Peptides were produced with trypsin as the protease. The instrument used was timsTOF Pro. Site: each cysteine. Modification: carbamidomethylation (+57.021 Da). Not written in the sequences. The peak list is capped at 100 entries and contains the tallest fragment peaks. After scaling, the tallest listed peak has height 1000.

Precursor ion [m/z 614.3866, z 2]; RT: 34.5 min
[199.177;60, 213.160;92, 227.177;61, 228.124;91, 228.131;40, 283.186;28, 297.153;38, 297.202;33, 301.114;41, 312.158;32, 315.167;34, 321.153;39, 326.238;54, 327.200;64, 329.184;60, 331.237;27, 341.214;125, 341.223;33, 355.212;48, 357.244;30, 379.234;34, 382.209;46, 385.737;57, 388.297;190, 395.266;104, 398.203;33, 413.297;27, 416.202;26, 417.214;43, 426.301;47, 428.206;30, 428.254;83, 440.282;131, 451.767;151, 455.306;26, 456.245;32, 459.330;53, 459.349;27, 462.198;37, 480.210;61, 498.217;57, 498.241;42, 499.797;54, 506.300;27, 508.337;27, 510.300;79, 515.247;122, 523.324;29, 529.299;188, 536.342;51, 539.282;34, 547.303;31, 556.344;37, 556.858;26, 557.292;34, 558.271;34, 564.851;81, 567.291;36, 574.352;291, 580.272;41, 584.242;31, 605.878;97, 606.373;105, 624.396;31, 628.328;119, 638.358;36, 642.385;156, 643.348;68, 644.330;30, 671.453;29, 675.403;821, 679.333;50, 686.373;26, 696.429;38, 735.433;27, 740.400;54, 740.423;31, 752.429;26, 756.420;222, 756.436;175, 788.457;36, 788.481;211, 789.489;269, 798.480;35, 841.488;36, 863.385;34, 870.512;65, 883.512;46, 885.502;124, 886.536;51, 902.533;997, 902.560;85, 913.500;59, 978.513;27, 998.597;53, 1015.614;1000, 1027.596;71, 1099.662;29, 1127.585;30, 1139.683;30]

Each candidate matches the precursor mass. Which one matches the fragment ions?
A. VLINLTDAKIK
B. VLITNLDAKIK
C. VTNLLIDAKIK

VLINLTDAKIK, candidate A.

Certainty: secure, 99%
Peak labels:
213.160 → b2
315.167 → internal DAK
326.238 → b3
385.737 → y7-18(2+)
388.297 → y3
440.282 → b4
451.767 → y8(2+)
459.330 → y4
499.797 → y9-17(2+)
536.342 → b5-17
556.344 → y5-18
564.851 → y10(2+)
574.352 → y5
605.878 → parent-17(2+)
675.403 → y6
752.429 → b7-17
788.481 → y7
885.502 → y8-17
902.533 → y8
998.597 → y9-17
1015.614 → y9